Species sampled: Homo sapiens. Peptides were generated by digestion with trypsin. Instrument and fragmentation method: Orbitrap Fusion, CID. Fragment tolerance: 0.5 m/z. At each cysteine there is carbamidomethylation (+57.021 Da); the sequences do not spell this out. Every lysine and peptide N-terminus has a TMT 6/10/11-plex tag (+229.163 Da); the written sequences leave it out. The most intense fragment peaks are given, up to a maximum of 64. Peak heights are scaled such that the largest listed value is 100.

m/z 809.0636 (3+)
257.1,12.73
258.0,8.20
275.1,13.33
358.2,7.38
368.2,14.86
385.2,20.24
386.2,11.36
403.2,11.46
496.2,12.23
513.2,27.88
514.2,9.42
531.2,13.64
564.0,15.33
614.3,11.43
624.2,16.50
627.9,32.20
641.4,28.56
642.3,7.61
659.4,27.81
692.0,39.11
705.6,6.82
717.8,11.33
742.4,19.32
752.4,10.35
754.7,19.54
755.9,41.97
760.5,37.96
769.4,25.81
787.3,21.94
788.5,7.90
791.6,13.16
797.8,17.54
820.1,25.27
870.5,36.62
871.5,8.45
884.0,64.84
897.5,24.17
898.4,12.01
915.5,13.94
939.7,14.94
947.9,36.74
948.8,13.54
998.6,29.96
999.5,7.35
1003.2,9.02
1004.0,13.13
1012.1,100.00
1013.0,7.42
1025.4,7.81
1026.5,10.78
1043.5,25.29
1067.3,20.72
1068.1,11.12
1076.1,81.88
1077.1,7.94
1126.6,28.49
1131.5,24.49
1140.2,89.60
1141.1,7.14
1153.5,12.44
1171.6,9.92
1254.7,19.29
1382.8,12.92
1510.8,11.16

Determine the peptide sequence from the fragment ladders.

Converting the precursor at m/z 809.0636 (3+) to neutral mass gives 2424.169 Da.

Stepping through the y ions from the C-terminus, beginning from water plus a proton (19.018):
y2 275.1: +256.1 = maybe Q + Q
y3 403.2: +128.1 = Q
y4 531.2: +128.0 = Q
y5 659.4: +128.2 = Q
y6 787.3: +127.9 = Q
y7 915.5: +128.2 = Q
y8 1043.5: +128.0 = Q
y9 1171.6: +128.1 = Q
Spacing between the final y ion and MH+: 1253.6 = an open gap

From the N-terminus, the b series, with one proton (1.007) as its origin:
b1 358.2: +357.2 = Q with the terminal +229.16
b3 614.3: +256.1 = maybe Q + Q
b4 742.4: +128.1 = Q
b5 870.5: +128.1 = Q
b6 998.6: +128.1 = Q
b7 1126.6: +128.0 = Q
b8 1254.7: +128.1 = Q
b9 1382.8: +128.1 = Q
b10 1510.8: +128.0 = Q

Combined: Q(256.1 Da)QQQQQQQQQQQQ(256.1 Da). These steps give only the mass of each gap.

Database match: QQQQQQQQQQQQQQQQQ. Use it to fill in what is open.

The gap of 256.1 is QQ, calculated 256.117.
The gap of 256.1 is QQ, calculated 256.117.
The peptide's calculated mass is 2424.169 Da.

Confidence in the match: firm
Fragment ions: [(1012.1, "b14++"), (1140.2, "b16++"), (1076.1, "b15++"), (884.0, "b12++"), (755.9, "b10++"), (692.0, "b9++"), (947.9, "b13++"), (870.5, "b5"), (627.9, "b8++"), (998.6, "b6"), (641.4, "y5-H2O or y10-H2O++"), (1126.6, "b7"), (513.2, "y4-H2O"), (659.4, "y5"), (769.4, "y6-H2O or y12-H2O++"), (1043.5, "y8"), (820.1, "b11++"), (897.5, "y7-H2O"), (787.3, "y6"), (385.2, "y3-H2O"), (742.4, "b4"), (1254.7, "b8"), (915.5, "y7"), (531.2, "y4"), (275.1, "y2"), (1382.8, "b9"), (257.1, "y2-H2O"), (403.2, "y3"), (614.3, "b3"), (1510.8, "b10"), (1171.6, "y9"), (1003.2, "b14-H2O++"), (871.5, "b5 M+1"), (788.5, "y6 M+1"), (358.2, "b1"), (999.5, "b6 M+1"), (705.6, "y11-H2O++")]